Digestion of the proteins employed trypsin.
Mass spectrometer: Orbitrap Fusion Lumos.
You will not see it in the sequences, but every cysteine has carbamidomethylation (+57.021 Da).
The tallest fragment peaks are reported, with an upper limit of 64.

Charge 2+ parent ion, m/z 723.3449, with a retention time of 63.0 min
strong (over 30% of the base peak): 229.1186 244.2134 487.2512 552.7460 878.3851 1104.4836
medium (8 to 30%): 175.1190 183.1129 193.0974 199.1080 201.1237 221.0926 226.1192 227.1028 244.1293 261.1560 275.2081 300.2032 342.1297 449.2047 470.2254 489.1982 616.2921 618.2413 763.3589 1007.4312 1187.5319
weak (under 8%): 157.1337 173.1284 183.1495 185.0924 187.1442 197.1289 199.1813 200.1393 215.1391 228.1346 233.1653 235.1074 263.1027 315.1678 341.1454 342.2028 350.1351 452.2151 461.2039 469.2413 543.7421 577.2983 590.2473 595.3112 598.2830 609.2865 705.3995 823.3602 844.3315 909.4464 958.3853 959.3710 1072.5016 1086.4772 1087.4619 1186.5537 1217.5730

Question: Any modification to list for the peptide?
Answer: The answer is no.

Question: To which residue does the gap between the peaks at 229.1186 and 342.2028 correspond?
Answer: Observed 113.0842, residue mass 113.0841, matched to leucine or isoleucine (L/I).

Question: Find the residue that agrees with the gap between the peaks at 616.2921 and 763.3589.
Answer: The spacing comes out at 147.0668. That corresponds to phenylalanine (F), residue mass 147.0684.

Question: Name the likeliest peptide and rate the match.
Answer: {"LDIPEDFEPENK": 0.99}

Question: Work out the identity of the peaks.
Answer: y4 = 487.2512, y9 = 1104.4836, y9^2+ = 552.7460, b2 = 229.1186, y7 = 878.3851, y2 = 261.1560, internal PE = 227.1028, a2 = 201.1237, y8 = 1007.4312, internal PEDFE = 618.2413, internal PE-CO = 199.1080, internal PED = 342.1297, y2-NH3 = 244.1293, y6 = 763.3589, y4-NH3 = 470.2254, internal PEDF = 489.1982, y5 = 616.2921, internal PEN = 341.1454, y4-H2O = 469.2413, internal DF-CO = 235.1074, y5-H2O = 598.2830, b3 = 342.2028, y9-H2O = 1086.4772, y10^2+ = 609.2865, y10 = 1217.5730, y9-NH3 = 1087.4619, internal DF = 263.1027, y9-H2O^2+ = 543.7421

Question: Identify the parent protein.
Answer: Ras guanine nucleotide exchange factor, putative (EHI_143100, C4MAJ3), residues 390 to 401.